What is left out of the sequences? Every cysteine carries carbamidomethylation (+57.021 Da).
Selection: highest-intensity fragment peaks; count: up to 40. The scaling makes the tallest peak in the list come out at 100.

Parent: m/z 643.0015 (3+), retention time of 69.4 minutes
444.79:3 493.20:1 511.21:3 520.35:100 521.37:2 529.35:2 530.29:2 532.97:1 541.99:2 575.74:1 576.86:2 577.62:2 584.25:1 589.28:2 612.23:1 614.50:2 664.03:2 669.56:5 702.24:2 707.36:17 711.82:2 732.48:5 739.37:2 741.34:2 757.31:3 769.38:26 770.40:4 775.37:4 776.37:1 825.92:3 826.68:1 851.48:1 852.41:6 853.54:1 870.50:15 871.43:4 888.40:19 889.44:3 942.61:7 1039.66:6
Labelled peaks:
- 520.35: y10^2
- 541.99: b9^2
- 576.86: y11^2
- 732.48: y7
- 757.31: b6-18
- 775.37: b6
- 776.37: b6 iso1
- 825.92: y15^2
- 870.50: b7-18
- 871.43: b7-18 iso1
- 888.40: b7
- 889.44: b7 iso1
- 942.61: y9
- 1039.66: y10
Candidates, best first:
1. FETFSYLPPLSDAQIAK [very strong]
Mods: none; Elemental formula: C91H135N19O27; Theoretical neutral mass: 1925.9775 Da; Matched intensity: 65%; Bond coverage: 6 of 16; Observed mass: 1925.983 Da

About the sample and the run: This one is from Euglena gracilis. Experimental condition: strain: Z1; medium: Hutner's medium; material: flagellar fraction. For digestion, trypsin was used. How were the spectra acquired? On LTQ Orbitrap Velos, using CID. Low-resolution MS/MS; allow 0.5 m/z on fragment masses.